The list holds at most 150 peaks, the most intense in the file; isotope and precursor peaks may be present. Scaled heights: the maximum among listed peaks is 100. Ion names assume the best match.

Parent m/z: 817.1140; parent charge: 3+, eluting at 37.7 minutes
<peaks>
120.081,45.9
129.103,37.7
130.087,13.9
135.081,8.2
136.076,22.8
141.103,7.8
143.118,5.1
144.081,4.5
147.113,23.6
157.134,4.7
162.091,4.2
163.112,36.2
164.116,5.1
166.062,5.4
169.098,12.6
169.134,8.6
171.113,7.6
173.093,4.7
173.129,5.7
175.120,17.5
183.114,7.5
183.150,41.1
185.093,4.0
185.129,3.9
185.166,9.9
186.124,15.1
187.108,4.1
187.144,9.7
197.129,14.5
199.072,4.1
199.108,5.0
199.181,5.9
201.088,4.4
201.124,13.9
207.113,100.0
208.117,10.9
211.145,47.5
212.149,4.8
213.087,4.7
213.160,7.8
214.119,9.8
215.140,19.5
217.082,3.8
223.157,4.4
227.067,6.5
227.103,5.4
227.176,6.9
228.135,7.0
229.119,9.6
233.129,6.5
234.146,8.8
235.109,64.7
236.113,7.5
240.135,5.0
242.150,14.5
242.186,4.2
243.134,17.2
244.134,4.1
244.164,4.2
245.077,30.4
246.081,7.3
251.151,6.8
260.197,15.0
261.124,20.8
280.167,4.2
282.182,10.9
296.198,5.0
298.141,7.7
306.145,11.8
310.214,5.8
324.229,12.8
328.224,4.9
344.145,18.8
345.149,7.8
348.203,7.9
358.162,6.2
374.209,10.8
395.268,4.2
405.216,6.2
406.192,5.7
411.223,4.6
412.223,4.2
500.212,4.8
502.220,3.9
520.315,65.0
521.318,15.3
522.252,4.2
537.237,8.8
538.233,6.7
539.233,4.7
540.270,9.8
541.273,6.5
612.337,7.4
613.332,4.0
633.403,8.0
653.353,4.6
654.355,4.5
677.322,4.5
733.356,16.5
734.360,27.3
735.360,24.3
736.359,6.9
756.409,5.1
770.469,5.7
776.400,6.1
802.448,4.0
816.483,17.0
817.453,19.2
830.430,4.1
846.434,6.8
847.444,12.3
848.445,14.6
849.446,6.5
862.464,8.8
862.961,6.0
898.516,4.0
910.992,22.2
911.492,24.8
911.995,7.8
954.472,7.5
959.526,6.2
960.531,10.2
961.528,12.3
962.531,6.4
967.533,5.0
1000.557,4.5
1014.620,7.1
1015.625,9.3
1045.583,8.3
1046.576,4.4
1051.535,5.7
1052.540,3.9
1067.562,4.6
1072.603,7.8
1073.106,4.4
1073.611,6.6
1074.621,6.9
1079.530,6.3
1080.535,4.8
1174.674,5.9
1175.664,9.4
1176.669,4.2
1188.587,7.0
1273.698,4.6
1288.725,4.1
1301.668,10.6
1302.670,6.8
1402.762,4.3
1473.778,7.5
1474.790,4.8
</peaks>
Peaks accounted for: y1 at 147.113; y2 at 260.197; y4 at 520.315; y5 at 633.403; y7 at 898.516; y8 at 1045.583; y10 at 1273.698; y12 at 1473.778; y14++ at 862.464; y15++ at 910.992; y16++ at 967.533; y18++ at 1072.603; b2 at 235.109; b3 at 306.145; b12++ at 653.353; y1-H2O at 129.103; y1-NH3 at 130.087; y2-H2O at 242.186; a2 at 207.113; int. API at 282.182; int. PIL at 324.229; int. LPH at 348.203; int. EEV at 358.162; int. IPY at 374.209; int. APIL at 395.268; imm F at 120.081; imm Y at 136.076; a2 13C at 208.117; b2 13C at 236.113; y4 13C at 521.318; y14++ 13C at 862.961; y15++ 13C at 911.492; y15++ 13C2 at 911.995; y18++ 13C at 1073.106; y18++ 13C2 at 1073.611; y12 13C at 1474.790
Leading candidate: SFAPILPHLAEEVFQHIPYIK
Conf.: near certain, 99%
Mods: none | Chemical formula: C119H177N27O29 | Calculated monoisotopic mass: 2448.3206 Da | Precursor mass error: -0.2 ppm | Source protein: Isoleucine--tRNA ligase, mitochondrial (IARS2, Q9NSE4) | Observed mass: 2448.320 Da

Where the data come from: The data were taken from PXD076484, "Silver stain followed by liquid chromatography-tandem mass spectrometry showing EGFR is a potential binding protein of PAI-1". Organism(s): Homo sapiens. Experimental condition: strain: Panc-1; material: pancreatic ductal adenocarcinoma cells; treatment: pull-down with bait Flag-PAI-1; extract: anti-Flag immunoprecipitate. Peptides were generated by digestion with trypsin. MS instrument: Q Exactive Plus | fragmentation: HCD.